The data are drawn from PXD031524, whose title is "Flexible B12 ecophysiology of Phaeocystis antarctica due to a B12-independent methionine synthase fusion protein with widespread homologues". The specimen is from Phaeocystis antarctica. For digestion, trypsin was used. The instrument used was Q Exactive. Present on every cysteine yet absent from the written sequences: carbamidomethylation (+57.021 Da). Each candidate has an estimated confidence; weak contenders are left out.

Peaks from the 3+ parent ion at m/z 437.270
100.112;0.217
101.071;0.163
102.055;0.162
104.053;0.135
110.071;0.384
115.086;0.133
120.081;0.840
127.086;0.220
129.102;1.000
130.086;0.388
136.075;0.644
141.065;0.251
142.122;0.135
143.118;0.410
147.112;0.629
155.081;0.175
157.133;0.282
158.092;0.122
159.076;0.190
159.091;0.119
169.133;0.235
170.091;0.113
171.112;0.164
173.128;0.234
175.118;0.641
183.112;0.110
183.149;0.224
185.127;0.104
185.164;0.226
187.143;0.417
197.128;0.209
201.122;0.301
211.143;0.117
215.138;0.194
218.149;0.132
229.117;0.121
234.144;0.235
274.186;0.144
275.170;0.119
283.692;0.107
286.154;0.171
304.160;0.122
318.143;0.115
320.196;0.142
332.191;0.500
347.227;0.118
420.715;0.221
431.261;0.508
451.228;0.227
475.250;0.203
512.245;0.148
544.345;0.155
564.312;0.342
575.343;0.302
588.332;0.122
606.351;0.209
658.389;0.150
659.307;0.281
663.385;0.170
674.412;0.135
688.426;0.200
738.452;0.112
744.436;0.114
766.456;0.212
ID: VQRPLTAIVGGAK (99%)
Modifications: none
Cleavages seen: 6 of 12
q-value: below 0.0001
Protein match: Phosphoglycerate kinase (PANT1444_LOCUS7627, A0A7S0HHM6)
Residues: 220-232
Neutral mass: 1308.788 Da
Explained peaks:
101.071	imm Q
129.102	y1-H2O
130.086	y1-NH3
147.112	y1
201.122	y2-NH3
218.149	y2
275.170	y3
332.191	y4
431.261	y5
544.345	y6
766.456	b7